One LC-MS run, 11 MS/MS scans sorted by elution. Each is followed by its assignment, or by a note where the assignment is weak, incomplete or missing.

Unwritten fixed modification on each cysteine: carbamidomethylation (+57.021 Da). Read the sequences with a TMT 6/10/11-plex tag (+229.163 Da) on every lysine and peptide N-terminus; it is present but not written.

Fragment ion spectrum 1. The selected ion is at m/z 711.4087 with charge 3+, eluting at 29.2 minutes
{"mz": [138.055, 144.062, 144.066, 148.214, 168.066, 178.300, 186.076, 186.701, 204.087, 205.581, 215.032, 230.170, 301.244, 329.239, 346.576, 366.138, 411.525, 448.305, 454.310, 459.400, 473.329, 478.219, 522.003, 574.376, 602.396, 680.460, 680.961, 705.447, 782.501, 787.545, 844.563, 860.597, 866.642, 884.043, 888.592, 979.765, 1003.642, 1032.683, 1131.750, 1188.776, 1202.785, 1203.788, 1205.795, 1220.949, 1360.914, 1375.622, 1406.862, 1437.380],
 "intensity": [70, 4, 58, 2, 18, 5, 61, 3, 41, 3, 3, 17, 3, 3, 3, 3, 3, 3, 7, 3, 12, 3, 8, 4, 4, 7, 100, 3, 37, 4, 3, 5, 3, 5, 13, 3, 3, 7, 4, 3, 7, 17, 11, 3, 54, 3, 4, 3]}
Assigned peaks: no ion series assigned
Leading candidate: unidentified

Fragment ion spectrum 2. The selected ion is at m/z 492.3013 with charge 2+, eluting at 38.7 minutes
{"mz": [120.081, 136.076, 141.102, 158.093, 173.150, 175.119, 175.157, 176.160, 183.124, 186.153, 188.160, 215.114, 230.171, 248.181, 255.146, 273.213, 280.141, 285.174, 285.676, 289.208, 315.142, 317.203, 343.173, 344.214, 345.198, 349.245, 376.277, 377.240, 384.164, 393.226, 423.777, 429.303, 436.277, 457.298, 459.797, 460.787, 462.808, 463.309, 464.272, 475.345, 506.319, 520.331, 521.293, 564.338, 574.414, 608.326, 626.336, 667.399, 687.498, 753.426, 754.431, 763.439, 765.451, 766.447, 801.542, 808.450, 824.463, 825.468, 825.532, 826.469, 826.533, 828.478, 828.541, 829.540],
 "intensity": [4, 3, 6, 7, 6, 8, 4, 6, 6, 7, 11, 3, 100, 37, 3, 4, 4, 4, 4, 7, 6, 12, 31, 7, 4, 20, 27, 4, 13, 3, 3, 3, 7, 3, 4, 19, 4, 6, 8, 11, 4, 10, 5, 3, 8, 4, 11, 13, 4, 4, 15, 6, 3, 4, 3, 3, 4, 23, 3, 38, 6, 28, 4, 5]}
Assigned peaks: no ion series assigned
Leading candidate: no reliable match

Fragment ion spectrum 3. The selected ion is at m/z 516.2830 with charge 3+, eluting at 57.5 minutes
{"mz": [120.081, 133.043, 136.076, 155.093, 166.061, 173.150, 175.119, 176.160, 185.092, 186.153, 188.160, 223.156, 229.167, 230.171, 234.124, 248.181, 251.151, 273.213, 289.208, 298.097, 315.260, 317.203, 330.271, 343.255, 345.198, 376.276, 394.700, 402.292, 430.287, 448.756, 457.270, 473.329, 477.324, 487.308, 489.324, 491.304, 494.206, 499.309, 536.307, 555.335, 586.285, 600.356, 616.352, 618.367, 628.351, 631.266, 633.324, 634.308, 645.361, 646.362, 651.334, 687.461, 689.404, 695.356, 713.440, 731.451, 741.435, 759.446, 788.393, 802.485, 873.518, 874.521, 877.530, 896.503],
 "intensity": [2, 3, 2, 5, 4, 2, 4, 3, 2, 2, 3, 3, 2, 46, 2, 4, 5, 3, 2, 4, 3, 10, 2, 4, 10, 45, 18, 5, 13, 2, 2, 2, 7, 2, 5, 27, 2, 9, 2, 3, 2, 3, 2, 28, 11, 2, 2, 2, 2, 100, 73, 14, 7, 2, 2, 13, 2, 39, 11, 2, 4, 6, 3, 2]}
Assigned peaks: no ion series assigned
Leading candidate: no confident match

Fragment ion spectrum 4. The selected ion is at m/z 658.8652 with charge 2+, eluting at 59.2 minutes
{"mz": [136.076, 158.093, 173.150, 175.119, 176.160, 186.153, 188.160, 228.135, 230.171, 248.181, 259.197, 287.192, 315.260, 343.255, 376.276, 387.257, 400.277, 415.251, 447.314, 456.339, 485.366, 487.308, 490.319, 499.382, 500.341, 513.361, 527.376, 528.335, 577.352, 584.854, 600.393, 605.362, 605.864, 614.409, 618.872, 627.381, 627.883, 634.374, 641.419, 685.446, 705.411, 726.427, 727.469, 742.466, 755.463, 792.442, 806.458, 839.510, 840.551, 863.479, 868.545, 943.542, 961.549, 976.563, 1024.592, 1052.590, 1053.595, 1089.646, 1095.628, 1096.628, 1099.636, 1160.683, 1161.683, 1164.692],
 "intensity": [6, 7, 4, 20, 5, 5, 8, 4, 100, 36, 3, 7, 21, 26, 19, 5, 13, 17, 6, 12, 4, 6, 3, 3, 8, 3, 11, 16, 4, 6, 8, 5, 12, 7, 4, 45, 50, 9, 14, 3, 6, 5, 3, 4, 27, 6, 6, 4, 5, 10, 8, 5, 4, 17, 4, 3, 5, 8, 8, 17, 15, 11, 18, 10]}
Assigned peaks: no ion series assigned
Leading candidate: unidentified

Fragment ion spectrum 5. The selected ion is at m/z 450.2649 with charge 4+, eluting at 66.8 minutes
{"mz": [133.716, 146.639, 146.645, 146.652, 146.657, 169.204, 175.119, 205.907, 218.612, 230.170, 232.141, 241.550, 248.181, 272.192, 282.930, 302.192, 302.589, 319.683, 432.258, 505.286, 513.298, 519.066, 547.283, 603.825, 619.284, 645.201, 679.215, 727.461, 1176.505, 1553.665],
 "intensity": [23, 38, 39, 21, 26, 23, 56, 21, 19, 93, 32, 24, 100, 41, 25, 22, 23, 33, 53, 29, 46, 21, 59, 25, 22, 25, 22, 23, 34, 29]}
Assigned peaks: no ion series assigned
Leading candidate: unknown

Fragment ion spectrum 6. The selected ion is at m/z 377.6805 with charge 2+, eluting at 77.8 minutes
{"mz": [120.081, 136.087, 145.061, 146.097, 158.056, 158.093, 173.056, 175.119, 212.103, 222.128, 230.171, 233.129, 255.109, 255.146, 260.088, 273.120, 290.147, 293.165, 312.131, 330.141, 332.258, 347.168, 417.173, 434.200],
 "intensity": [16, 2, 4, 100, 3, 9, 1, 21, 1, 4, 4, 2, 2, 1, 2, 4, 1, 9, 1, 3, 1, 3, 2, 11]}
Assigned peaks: no ion series assigned
Leading candidate: none found

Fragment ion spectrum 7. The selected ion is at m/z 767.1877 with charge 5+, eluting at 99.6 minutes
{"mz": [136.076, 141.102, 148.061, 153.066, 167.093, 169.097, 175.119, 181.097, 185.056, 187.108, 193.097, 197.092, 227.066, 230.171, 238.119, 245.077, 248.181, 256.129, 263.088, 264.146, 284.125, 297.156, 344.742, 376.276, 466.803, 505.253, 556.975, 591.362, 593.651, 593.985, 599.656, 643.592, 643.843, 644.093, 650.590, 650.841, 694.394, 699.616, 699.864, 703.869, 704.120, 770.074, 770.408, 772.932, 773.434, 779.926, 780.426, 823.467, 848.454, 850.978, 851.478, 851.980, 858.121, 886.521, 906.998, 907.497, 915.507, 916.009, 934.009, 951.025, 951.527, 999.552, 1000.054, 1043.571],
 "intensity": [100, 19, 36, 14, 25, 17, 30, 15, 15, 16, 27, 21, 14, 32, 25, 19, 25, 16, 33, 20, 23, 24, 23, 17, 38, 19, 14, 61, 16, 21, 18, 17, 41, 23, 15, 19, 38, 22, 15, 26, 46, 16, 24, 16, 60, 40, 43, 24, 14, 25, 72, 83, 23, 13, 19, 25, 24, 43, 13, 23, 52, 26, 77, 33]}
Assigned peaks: no ion series assigned
Leading candidate: no peptide assigned

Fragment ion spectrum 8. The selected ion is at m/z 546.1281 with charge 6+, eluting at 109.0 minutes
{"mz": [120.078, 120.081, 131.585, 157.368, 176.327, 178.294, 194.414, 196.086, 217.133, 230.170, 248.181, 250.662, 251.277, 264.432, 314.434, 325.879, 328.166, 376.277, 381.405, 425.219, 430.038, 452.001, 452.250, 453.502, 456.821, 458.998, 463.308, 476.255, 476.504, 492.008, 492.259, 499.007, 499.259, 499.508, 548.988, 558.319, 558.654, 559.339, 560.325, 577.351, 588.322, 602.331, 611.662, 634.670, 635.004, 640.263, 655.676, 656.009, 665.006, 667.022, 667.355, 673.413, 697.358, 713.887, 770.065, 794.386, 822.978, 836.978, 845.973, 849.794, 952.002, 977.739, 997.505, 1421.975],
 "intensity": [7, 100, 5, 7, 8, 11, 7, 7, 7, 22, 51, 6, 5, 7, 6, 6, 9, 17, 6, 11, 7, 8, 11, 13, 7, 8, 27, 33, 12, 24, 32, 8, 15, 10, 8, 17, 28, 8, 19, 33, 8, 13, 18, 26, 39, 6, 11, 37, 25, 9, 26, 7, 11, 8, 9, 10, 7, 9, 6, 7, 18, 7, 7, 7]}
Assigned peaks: no ion series assigned
Leading candidate: unidentified

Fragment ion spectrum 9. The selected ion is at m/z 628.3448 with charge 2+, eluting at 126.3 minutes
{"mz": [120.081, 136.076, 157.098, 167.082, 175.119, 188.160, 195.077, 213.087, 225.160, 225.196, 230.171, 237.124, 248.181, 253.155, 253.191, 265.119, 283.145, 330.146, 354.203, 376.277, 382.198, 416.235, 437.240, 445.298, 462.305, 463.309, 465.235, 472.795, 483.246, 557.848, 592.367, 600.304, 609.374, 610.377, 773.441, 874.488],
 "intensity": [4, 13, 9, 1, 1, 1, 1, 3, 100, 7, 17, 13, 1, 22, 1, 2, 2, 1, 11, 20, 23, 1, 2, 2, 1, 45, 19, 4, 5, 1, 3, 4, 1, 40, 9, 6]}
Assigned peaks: no ion series assigned
Leading candidate: not identified

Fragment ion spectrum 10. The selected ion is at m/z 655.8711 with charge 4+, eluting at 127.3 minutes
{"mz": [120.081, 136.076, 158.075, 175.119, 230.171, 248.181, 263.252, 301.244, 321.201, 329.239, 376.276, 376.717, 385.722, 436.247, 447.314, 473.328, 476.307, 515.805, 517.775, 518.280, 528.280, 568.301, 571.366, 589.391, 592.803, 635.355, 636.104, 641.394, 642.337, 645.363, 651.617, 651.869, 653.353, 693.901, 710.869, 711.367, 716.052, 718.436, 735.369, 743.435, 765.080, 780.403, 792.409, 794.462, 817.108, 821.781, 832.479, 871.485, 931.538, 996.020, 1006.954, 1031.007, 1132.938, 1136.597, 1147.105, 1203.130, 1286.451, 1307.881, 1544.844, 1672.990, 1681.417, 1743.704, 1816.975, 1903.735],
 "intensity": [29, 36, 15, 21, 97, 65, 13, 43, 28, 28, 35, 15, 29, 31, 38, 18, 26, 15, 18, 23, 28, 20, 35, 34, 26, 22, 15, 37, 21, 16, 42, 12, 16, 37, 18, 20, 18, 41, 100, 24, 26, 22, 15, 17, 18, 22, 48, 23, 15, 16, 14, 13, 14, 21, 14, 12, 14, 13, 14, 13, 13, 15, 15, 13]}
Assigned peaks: no ion series assigned
Leading candidate: unknown

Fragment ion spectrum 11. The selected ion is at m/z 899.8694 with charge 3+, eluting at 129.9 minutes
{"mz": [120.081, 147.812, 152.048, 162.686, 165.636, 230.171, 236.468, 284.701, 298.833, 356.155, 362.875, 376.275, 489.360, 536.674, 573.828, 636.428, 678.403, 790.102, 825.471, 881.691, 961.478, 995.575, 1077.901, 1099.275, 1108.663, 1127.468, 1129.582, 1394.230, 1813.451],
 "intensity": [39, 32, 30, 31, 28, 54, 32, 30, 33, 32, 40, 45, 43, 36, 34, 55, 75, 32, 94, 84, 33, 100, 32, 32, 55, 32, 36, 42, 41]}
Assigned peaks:
F immonium 120.081
cleaved tag 230.171
y1 376.275
y2 489.360
y3 636.428
b4 678.403
b5 825.471
b7 995.575
b8 1108.663
Leading candidate: ALTYFVALPGVGVSMLNVFLK, 90%

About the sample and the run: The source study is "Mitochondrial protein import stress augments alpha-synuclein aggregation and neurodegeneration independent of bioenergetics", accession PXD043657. Species of origin: Mus musculus. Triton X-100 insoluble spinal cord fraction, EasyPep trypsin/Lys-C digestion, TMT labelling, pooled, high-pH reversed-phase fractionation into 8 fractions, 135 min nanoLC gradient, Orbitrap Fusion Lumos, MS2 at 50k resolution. Protease used: trypsin. The mass spectrometer was Orbitrap Fusion Lumos.